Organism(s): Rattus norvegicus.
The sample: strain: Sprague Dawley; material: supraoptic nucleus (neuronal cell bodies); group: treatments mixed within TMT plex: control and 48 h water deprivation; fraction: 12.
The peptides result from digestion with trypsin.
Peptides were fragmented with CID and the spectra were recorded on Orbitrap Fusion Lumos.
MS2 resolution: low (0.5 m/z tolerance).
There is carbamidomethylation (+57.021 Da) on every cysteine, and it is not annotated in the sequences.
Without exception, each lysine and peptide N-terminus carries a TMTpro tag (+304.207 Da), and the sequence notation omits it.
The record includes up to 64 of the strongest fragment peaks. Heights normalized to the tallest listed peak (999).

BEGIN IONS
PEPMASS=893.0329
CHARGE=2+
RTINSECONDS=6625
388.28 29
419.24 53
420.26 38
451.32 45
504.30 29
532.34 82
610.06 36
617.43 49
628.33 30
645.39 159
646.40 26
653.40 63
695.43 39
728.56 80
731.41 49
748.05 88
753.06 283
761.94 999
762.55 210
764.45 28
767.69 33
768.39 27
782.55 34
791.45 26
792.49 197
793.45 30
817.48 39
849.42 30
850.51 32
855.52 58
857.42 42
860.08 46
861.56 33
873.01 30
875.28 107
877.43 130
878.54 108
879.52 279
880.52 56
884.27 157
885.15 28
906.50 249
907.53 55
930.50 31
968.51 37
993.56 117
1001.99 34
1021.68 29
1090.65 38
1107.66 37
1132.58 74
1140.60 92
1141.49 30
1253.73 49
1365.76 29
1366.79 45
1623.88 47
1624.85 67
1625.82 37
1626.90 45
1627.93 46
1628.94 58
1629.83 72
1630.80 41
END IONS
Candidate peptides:
1) NLLFNPSKPF (0.99)
Calculated mass: 1784.0482 Da; Mass error: +1.7 ppm; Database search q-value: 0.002; From protein: Neurofibromin (Nf1, P97526); Protein positions: 355-364; Measured neutral mass: 1784.051 Da; Order not shown by the fragments: P9-F10
Labelled peaks: 761.94 -> b8(2+); 753.06 -> b8-18(2+); 879.52 -> y5; 906.50 -> b5; 792.49 -> b4; 645.39 -> b3; 884.27 -> p-18(2+); 993.56 -> y6; 1140.60 -> y7; 532.34 -> b2; 880.52 -> y5 iso1; 907.53 -> b5 iso1; 419.24 -> b1; 1253.73 -> y8; 617.43 -> a3; 1366.79 -> y9; 695.43 -> y3; 1090.65 -> b7; 782.55 -> y4; 861.56 -> y5-18; 793.45 -> b4 iso1; 1141.49 -> y7 iso1; 628.33 -> b3-17; 504.30 -> a2; 646.40 -> b3 iso1